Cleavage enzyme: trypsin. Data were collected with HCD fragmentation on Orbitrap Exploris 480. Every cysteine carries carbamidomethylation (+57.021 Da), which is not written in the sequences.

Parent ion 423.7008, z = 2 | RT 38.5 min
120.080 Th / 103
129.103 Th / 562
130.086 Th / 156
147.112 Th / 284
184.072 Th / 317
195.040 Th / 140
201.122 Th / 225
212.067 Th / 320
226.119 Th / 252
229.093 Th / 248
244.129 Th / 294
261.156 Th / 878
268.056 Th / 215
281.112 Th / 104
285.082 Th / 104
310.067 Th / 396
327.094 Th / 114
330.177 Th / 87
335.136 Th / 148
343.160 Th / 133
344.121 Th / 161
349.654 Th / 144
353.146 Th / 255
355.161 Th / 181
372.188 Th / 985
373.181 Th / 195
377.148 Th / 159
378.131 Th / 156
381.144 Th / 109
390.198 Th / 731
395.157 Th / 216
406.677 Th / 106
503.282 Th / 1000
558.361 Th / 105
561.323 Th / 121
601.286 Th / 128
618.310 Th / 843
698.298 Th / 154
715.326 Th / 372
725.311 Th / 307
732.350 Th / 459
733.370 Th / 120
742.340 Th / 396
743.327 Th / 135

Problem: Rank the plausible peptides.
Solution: NNDVEQK
Posterior probability: 95%
Runners-up: none found

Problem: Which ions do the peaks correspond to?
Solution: 129.10: y1-18, 130.09: y1-17, 147.11: y1, 212.07: b2-17, 229.09: b2, 327.09: b3-17, 344.12: b3, 503.28: y4, 601.29: y5-17, 618.31: y5, 715.33: y6-17, 732.35: y6

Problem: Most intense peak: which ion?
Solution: m/z 503.282 represents y4, namely the last 4 residues (VEQK), charge 1+.

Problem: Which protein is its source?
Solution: Glutamate receptor ionotropic, kainate 1 (Grik1, P22756), residues 864 to 870.

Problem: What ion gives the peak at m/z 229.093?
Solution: Peak at m/z 229.093, assigned b2: the first 2 residues (NN), charge 1+.